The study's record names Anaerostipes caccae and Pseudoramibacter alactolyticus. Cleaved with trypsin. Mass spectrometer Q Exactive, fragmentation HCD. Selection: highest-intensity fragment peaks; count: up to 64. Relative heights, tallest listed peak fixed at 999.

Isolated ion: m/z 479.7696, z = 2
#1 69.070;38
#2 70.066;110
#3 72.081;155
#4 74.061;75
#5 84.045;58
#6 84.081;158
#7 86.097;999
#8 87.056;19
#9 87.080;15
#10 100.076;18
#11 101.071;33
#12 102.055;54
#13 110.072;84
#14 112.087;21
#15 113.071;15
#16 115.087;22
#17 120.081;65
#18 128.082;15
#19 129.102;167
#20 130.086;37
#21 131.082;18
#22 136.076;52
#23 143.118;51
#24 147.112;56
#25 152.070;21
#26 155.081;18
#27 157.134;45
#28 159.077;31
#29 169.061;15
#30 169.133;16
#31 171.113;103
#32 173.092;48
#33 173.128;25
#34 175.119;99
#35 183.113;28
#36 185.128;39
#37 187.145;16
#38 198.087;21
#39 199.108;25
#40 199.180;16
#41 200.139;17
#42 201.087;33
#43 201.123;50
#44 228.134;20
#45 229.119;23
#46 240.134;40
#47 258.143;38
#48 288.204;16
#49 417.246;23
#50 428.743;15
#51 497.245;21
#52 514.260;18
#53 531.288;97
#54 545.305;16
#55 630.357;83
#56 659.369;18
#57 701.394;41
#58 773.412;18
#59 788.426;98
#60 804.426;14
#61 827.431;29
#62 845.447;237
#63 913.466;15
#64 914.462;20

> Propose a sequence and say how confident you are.
IGSAVNLER
Estimated probability: 0.99

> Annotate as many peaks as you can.
72.081 -> immonium V | 84.045 -> immonium E-H2O | 86.097 -> immonium L/I | 87.056 -> immonium N | 102.055 -> immonium E | 112.087 -> immonium R-NH3 | 131.082 -> internal SA-CO | 143.118 -> a2+ | 159.077 -> internal SA | 171.113 -> b2+ | 175.119 -> y1+ | 200.139 -> internal NL-CO | 228.134 -> internal NL | 240.134 -> b3-H2O+ | 258.143 -> b3+ | 417.246 -> y3+ | 514.260 -> y4-NH3+ | 531.288 -> y4+ | 630.357 -> y5+ | 701.394 -> y6+ | 788.426 -> y7+ | 827.431 -> y8-H2O+ | 845.447 -> y8+

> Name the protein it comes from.
Riboflavin synthase (ribE, E6MEE3, Pseudoramibacter alactolyticus), residues 77 to 85.

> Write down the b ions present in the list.
b2 and b3.

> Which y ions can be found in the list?
y1, y3, y4, y5, y6, y7 and y8.

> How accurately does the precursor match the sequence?
The calculated m/z comes out at 479.7694, for an error of +0.3 ppm.